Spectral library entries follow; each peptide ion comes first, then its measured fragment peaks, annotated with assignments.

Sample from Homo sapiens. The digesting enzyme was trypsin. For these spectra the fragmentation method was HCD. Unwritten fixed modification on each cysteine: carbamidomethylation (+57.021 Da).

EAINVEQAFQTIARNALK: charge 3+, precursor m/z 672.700
101.071, 0.05 <imm(Q)>
102.055, 0.12 <a1>
120.081, 0.08 <imm(F)>
129.102, 0.13 <y1-H2O>
130.086, 0.11 <y1-NH3>
147.113, 0.21 <y1>
155.081, 0.20
157.134, 0.07
169.097, 0.05
173.092, 0.44 <a2>
183.076, 0.25 <b2-H2O>
186.123, 0.31 <internal NV-CO>
201.087, 0.68 <b2>
214.118, 0.18 <internal NV>
228.134, 0.40 <internal IN>
229.117, 0.05 <internal VE>
240.098, 0.10 <internal EQ-H2O>
258.108, 0.09 <internal EQ>
260.197, 0.13 <y2>
268.165, 0.22
282.180, 0.06
296.160, 0.20 <b3-H2O>
299.171, 0.05 <internal AIN>
311.134, 0.12 <internal EQA-H2O>
314.170, 0.08 <b3>
327.203, 0.04 <internal INV>
329.144, 0.06 <internal EQA>
343.160, 0.09 <internal NVE>
365.182, 0.13
382.207, 0.06
383.191, 0.06
410.202, 0.18 <b4-H2O>
411.188, 0.05 <b4-NH3>
428.212, 0.08 <b4>
464.249, 0.07
507.806, 0.05 <y9 2+>
509.272, 0.17 <b5-H2O>
527.285, 0.04 <b5>
542.256, 0.06
581.340, 0.14 <y10 2+>
601.378, 0.08 <y5>
616.858, 0.26 <y11 2+>
680.887, 0.41 <y12 2+>
727.891, 0.06
736.403, 0.22 <y13-H2O 2+>
745.408, 1.00 <y13 2+>
750.403, 0.05
785.498, 0.11 <y7>
794.942, 0.50 <y14 2+>
799.934, 0.12
834.945, 0.05
843.450, 0.21
851.963, 0.75 <y15 2+>
857.447, 0.13
886.545, 0.25 <y8>
908.505, 0.20 <y16 2+>
997.583, 0.05 <y9-NH3>
1014.606, 0.21 <y9>
1161.671, 0.21 <y10>
1215.679, 0.05 <y11-NH3>
1232.709, 0.17 <y11>
1343.716, 0.08
1360.767, 0.07 <y12>
1489.805, 0.07 <y13>
Match confidence: 0.99

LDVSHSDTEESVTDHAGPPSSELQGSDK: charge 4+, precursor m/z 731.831
102.055, 0.44 <imm(E)>
129.102, 0.47 <y1-H2O>
147.112, 0.37 <y1>
161.092, 0.15
189.087, 0.40
201.123, 0.17 <a2>
204.134, 0.24
229.118, 0.25 <b2>
234.145, 0.16
243.133, 0.21
284.160, 0.48
305.182, 0.22
326.171, 0.41
371.173, 0.18
387.187, 0.48
397.246, 0.19
406.193, 0.37 <y4>
419.226, 0.39
425.238, 0.33
431.212, 0.26
472.222, 0.19
517.223, 0.27 <y5-NH3>
521.275, 0.31
534.252, 0.32 <y5>
556.283, 0.69
557.297, 0.15
567.292, 0.18
580.790, 0.21
585.304, 0.21
591.747, 0.19 <b11-H2O 2+>
637.330, 0.42
647.335, 0.45 <y6>
653.354, 0.27
655.831, 0.28
669.372, 0.26
705.334, 0.18 <y14 2+>
722.369, 0.39
722.859, 0.67
726.352, 0.17
754.335, 0.15 <b7>
776.373, 0.27 <y7>
804.355, 0.15 <y16-H2O 2+>
813.369, 0.38 <y16 2+>
816.437, 0.37
855.397, 0.20 <b8>
862.895, 0.17 <y17 2+>
863.408, 0.44 <y8>
883.409, 0.23
890.882, 0.97 <b17 2+>
906.422, 0.30 <y18 2+>
917.486, 0.30
931.411, 0.15
950.445, 0.20 <y9>
979.510, 0.15
984.421, 0.22 <b9>
1031.523, 0.61
1039.542, 1.00
1047.491, 0.33 <y10>
1113.461, 0.16 <b10>
1139.995, 0.24
1144.553, 0.23 <y11>
1160.569, 0.37
1182.474, 0.17 <b11-H2O>
1201.571, 0.26 <y12>
Match confidence: 0.99

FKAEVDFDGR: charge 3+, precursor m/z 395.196
102.055, 0.03 <imm(E)>
103.055, 0.04
110.071, 0.05
112.087, 0.03 <imm(R-NH3)>
116.071, 0.02
120.081, 1.00 <imm(F)>
129.102, 0.36
130.086, 0.03
136.075, 0.06
143.118, 0.05
147.113, 0.11
155.081, 0.05
158.092, 0.07 <y1-NH3>
166.086, 0.07
172.108, 0.02
173.092, 0.06 <internal AE-CO>
175.119, 0.12 <y1>
181.097, 0.04
183.076, 0.03 <internal AE-H2O>
183.113, 0.04
201.087, 0.06 <internal AE>
201.123, 0.07 <internal EV-CO>
203.118, 0.07
209.092, 0.04
210.123, 0.02
215.114, 0.05 <y2-NH3>
226.155, 0.02
228.134, 0.04
229.118, 0.06 <internal EV>
230.122, 0.07
232.140, 0.64 <y2>
235.107, 0.08 <internal DF-CO>
244.165, 0.07
246.181, 0.04
247.621, 0.03 <y4 2+>
249.160, 0.04
251.121, 0.03
253.093, 0.03
263.102, 0.04 <internal DF>
265.160, 0.05
268.129, 0.02
274.165, 0.09
276.171, 0.07 <b2>
281.113, 0.04
282.116, 0.08
313.191, 0.02
330.140, 0.02 <y3-NH3>
347.167, 0.33 <y3>
347.207, 0.03 <b3>
357.175, 0.08
428.249, 0.02 <internal KAEV>
450.270, 0.09
458.238, 0.03 <b4-H2O>
476.250, 0.07 <b4>
494.235, 0.20 <y4>
512.282, 0.03
543.275, 0.04
563.353, 0.06
591.250, 0.03 <y5-H2O>
609.261, 0.12 <y5>
633.318, 0.02
643.321, 0.05
690.340, 0.12 <b6>
795.409, 0.02
Match confidence: 0.98